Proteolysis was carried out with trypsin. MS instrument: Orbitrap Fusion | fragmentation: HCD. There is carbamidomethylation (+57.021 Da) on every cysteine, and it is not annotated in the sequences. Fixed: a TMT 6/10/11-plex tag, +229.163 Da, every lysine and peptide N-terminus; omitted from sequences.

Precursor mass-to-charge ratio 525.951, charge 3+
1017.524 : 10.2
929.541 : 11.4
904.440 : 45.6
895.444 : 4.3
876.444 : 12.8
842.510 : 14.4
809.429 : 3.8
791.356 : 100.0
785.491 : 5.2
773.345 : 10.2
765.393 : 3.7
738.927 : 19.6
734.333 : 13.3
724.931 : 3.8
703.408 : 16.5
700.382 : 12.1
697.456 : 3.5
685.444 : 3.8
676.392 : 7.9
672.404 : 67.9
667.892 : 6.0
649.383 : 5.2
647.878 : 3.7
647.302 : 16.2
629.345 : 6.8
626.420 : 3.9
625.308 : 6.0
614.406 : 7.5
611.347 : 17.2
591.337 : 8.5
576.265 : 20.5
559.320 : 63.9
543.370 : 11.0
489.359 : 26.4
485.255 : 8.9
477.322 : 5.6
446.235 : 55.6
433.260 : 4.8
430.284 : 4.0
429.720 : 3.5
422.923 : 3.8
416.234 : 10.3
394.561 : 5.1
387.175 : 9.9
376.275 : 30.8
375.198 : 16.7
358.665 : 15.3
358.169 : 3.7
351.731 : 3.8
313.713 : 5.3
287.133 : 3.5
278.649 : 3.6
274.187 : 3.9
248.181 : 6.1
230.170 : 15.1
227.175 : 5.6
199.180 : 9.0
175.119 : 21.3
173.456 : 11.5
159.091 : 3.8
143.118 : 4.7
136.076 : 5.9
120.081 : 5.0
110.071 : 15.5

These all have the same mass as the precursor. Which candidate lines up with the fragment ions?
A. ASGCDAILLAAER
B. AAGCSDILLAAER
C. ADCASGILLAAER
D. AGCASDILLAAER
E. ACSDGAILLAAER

C - ADCASGILLAAER. b and y ion matches: 9 for A, 9 for B, 15 for C, 9 for D and 9 for E.

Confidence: high
Peaks accounted for: 175.119 (y1), 199.180 (int IL-CO), 227.175 (int IL), 230.170 (cleaved tag), 287.133 (y2-NH3), 358.169 (y3-NH3), 375.198 (y3), 416.234 (b2), 446.235 (y4), 559.320 (y5), 576.265 (b3), 647.302 (b4), 672.404 (y6), 734.333 (b5), 773.345 (b6-H2O), 785.491 (y7), 791.356 (b6), 842.510 (y8), 876.444 (a7), 904.440 (b7), 929.541 (y9), 1017.524 (b8)